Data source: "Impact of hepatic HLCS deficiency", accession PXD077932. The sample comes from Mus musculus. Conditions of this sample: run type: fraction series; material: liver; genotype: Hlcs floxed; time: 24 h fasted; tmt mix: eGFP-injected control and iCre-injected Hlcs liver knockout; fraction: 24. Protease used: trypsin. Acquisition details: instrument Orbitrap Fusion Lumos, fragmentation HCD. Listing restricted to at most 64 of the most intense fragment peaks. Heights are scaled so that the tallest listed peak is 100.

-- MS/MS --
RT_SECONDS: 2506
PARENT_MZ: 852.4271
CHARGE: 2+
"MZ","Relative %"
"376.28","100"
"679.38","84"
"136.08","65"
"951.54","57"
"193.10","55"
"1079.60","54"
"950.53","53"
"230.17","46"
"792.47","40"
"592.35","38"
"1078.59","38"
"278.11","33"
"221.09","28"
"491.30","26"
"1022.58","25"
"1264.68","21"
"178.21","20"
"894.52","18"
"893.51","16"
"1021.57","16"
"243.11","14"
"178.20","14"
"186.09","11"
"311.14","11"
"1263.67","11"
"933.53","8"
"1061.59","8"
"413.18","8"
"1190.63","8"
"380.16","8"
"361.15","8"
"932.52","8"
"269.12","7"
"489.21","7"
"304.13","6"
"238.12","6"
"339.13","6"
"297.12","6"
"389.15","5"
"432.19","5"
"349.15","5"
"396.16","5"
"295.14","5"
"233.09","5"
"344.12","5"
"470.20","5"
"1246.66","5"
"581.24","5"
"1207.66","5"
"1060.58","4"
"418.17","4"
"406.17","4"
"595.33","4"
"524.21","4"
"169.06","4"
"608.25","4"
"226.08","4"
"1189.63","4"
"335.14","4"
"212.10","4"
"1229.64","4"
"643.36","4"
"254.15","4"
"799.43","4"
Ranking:
1. GYGYGQGAGTLSTDK(tmt) 99%
Share of listed intensity explained: 70% | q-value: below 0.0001 | From protein: Cysteine and glycine-rich protein 1 (Csrp1, P97315) | Taxon: Mus musculus | Measured neutral mass: 1702.840 Da | Order not fixed by the main ion series: G1-Y2, G5-Q6
Ion assignments: 376.28 = y1, 679.38 = y4, 136.08 = Y immonium, 951.54 = y7 13C, 193.10 = a2, 950.53 = y7, 230.17 = whole tag, 792.47 = y5, 592.35 = y3, 1078.59 = y9, 278.11 = b3, 221.09 = b2, 491.30 = y2, 893.51 = y6, 1021.57 = y8, 243.11 = internal GQG, 186.09 = internal GQ, 1263.67 = y11, 933.53 = y7-H2O 13C, 932.52 = y7-H2O, 349.15 = internal YGQ, 1060.58 = y9-H2O, 406.17 = internal GYGQ, 608.25 = b6-H2O, 1189.63 = y10-NH3